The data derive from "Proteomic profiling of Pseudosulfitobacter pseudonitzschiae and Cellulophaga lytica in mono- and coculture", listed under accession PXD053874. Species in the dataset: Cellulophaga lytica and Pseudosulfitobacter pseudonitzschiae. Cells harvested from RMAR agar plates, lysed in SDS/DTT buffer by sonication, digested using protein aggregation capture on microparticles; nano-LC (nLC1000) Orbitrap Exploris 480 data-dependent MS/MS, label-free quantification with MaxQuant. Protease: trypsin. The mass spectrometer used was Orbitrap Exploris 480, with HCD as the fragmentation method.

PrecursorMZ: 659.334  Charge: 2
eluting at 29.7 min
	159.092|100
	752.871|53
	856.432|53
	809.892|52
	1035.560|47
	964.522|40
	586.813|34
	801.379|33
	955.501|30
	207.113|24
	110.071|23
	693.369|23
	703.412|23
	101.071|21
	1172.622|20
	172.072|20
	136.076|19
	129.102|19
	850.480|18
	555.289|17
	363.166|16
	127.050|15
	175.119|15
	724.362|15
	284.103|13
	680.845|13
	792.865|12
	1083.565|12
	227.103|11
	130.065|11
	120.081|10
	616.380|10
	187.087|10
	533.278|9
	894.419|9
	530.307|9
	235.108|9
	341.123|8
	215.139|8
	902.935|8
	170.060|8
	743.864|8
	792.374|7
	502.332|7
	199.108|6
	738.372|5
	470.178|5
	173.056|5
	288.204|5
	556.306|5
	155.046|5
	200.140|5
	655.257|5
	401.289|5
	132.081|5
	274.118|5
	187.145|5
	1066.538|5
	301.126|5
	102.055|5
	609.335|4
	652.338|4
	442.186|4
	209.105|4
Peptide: SFQVYYQNLR [almost certain]
Modified residues: none; Matched intensity: 25%; Bond coverage: 7 of 9; Source protein: Ferritin Dps family protein (Celly_2509, F0RI45); Location: 26-35; Observed mass: 1316.653 Da; Order not fixed by the main ion series: S1-F2, Q7-N8
Fragment ions: 101.071 -> immonium Q | 120.081 -> immonium F | 136.076 -> immonium Y | 175.119 -> y1 | 207.113 -> a2 | 235.108 -> b2 | 288.204 -> y2 | 363.166 -> b3 | 530.307 -> y4 | 693.369 -> y5 | 856.432 -> y6 | 955.501 -> y7 | 1066.538 -> y8-NH3 | 1083.565 -> y8